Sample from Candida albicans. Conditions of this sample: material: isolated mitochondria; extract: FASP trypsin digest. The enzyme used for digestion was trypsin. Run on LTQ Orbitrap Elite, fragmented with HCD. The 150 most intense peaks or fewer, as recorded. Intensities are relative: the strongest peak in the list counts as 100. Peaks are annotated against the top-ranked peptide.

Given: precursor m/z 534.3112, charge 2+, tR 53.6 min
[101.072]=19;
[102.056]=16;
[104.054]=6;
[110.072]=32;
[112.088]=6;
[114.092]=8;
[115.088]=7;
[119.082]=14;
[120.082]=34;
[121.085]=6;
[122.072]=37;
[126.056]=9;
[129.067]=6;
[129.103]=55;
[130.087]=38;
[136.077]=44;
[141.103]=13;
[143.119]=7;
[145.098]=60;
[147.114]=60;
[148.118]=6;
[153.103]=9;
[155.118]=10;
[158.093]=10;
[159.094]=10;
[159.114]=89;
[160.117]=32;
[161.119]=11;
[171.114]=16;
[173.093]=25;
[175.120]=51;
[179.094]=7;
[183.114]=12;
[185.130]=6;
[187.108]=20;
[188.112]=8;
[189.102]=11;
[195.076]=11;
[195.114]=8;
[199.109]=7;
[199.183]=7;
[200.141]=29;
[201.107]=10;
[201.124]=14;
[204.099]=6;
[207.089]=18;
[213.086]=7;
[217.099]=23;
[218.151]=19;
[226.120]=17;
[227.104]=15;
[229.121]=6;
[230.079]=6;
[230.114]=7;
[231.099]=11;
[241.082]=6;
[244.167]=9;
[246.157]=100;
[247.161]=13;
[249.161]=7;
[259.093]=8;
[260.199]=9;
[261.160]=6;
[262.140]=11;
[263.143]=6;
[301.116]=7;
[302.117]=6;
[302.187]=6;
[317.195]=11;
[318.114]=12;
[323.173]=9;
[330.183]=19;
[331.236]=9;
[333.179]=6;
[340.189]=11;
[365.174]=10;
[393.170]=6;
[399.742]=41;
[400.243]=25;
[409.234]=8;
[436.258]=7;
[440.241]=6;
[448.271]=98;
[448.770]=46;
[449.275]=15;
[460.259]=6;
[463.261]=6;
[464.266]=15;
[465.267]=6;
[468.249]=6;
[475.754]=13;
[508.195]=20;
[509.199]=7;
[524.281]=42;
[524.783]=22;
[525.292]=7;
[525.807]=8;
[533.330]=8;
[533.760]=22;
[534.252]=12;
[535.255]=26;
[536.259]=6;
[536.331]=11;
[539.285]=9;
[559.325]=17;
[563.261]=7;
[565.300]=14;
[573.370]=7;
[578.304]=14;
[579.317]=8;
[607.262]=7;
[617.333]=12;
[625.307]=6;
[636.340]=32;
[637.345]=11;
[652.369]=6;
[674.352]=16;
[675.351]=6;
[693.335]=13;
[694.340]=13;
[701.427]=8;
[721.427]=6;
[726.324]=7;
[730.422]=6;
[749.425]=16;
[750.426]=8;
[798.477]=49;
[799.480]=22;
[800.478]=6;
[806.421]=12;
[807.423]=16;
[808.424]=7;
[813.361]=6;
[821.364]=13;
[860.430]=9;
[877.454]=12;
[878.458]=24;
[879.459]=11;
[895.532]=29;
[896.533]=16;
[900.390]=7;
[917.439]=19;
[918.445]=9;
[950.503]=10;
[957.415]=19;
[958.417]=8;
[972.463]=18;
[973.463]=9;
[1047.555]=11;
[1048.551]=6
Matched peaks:
448.271,y(8)(2+)
147.114,y(1)
145.098,a(2)
129.103,y(1)-H2O
798.477,y(7)
448.770,y(8)(2+) isotope
399.742,y(7)(2+)
130.087,y(1)-NH3
636.340,int. PPQLEA
895.532,y(8)
173.093,b(2)
400.243,y(7)(2+) isotope
799.480,y(7) isotope
101.072,Imm-Q
102.056,Imm-E
896.533,y(8) isotope
449.275,y(8)(2+) 2nd isotope
565.300,int. PPQLE
637.345,int. PPQLEA isotope
331.236,y(3)
539.285,int. PQLEA
323.173,int. PPQ
260.199,y(2)
701.427,y(6)
436.258,int. PPQL
573.370,y(5)
468.249,int. PQLE
148.118,y(1) isotope
800.478,y(7) 2nd isotope
652.369,int. PQLEAI
Candidate: TAPPQLEAIK
Probability correct: 0.99
Next best: nothing close
PTMs: none | Calculated mass: 1066.6023 Da | Precursor error: +5.2 ppm | Intensity explained: 31% | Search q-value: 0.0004 | Source protein: Nucleoporin NUP188 (NUP188, A0A1D8PEL3) | Location: 131-140 | Organism: Candida albicans | Observed mass: 1066.608 Da | Stretches of unproven order: T1-A2, L6-E7